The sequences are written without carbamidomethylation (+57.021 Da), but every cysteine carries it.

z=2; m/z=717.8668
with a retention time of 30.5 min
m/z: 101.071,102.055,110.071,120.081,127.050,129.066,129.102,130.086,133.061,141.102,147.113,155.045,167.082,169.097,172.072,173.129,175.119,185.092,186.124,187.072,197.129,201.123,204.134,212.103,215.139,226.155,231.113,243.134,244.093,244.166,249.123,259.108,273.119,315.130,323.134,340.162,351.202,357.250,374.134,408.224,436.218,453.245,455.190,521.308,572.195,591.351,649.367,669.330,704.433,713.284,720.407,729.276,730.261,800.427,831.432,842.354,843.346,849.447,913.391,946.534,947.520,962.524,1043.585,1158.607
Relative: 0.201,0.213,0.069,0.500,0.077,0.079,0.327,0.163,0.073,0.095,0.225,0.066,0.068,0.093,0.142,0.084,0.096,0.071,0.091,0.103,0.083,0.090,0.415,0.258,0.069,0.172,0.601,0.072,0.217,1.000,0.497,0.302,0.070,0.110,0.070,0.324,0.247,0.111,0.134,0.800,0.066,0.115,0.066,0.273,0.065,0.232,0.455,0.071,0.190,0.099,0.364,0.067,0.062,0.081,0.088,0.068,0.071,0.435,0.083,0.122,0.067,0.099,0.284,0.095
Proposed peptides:
1) EFDPNQLSFLPK - 99%
Molecular formula: C67H99N15O20
Calculated mass: 1433.7191 Da
Precursor mass error: -0.0 ppm
Matched intensity: 44%
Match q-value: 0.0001
Precursor neutral mass: 1433.719 Da
Residues whose order the peaks leave open: E1-F2, N5-Q6, S8-F9
Peak labels:
147.113 y(1)
244.166 y(2)
357.250 y(3)
591.351 y(5)
704.433 y(6)
946.534 y(8)
1043.585 y(9)
1158.607 y(10)
129.102 y(1)-H2O
130.086 y(1)-NH3
226.155 y(2)-H2O
259.108 b(2)-H2O
374.134 b(3)-H2O
713.284 b(6)-H2O
102.055 a(1)
249.123 a(2)
340.162 int PNQ
453.245 int PNQL
455.190 int DPNQ
101.071 imm. Q
120.081 imm. F

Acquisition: The protease here was trypsin.